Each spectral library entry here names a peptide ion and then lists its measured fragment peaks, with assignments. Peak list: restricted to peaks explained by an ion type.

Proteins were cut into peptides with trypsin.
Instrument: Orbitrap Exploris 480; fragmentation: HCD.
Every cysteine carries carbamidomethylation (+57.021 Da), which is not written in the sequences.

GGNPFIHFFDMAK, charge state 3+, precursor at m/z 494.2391
120.08	100	F immonium
129.10	74	y1-H2O
130.09	61	y1-NH3
147.11	85	y1
201.12	40	y2-NH3
218.15	29	y2
418.21	30	y10^3
448.21	45	y7^2
464.22	23	y4
611.28	42	y5
626.82	27	y10^2
758.35	54	y6
895.42	54	y7
1008.50	25	y8
Certainty: very strong

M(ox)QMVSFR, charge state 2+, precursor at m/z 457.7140
120.08	43	F immonium
158.09	21	y1-NH3
175.12	100	y1
212.10	15	b2-CH4SO
259.07	10	b2-NH3
276.10	23	b2
322.19	11	y2
392.19	9	y3-NH3
407.14	10	b3
409.22	58	y3
425.72	10	precursor-CH4SO^2
508.29	73	y4
639.33	87	y5
750.36	39	y6-NH3
767.39	22	y6
Certainty: very strong

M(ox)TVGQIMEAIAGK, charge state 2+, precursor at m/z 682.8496
129.07	13	int. AG
129.10	20	y1-H2O
147.11	11	y1
157.10	29	int. VG
185.09	19	b2-CH4SO
186.09	10	int. GQ
204.13	36	y2
221.10	36	a2
231.08	21	b2-H2O
249.09	100	b2
275.17	42	y3
285.16	11	int. VGQ
330.15	20	b3-H2O
332.13	10	int. MEA
348.16	29	b3
388.26	23	y4
445.21	10	int. IMEA
459.29	28	y5
588.34	24	y6
719.38	49	y7
832.46	41	y8
960.52	14	y9
1017.54	81	y10
1116.60	32	y11
Certainty: very strong

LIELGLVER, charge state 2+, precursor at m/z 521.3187
158.09	4	y1-NH3
175.12	17	y1
199.18	83	a2
215.14	8	int. IE-CO
225.12	2	int. IE-H2O
227.18	27	b2
229.12	2	int. VE
243.13	7	int. IE
287.14	2	y2-NH3
300.16	3	int. ELG
304.16	3	y2
356.22	11	b3
386.20	3	y3-NH3
403.23	7	y3
413.24	3	int. IELG
516.32	5	y4
573.34	42	y5
686.42	35	y6
797.45	8	y7-H2O
815.46	100	y7
928.54	12	y8
Certainty: very strong

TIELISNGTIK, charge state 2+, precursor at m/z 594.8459
129.10	22	y1-H2O
130.09	5	y1-NH3
147.11	15	y1
173.13	4	int. IS-CO
183.11	5	int. IS-H2O
187.14	100	a2
201.12	17	int. IS
215.14	23	b2
243.13	6	int. IE
344.18	11	b3
418.27	4	y4
619.34	22	y6
732.42	18	y7
956.54	7	y9-H2O
974.55	27	y9
Certainty: very strong